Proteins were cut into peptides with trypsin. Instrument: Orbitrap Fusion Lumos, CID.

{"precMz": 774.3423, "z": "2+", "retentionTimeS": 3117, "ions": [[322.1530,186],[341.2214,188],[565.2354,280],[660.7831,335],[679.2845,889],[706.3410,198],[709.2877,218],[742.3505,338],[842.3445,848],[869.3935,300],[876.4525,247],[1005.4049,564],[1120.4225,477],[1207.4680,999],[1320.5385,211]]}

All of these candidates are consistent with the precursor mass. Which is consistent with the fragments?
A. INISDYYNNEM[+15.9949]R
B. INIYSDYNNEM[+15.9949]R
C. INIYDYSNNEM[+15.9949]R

Answer: A

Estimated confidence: almost certain
What each peak is: 322.15 (y2) | 341.22 (b3) | 565.24 (y4) | 660.78 (y10++) | 679.28 (y5) | 706.34 (b6) | 709.29 (y11-NH3++) | 842.34 (y6) | 869.39 (b7) | 1005.40 (y7) | 1120.42 (y8) | 1207.47 (y9) | 1320.54 (y10)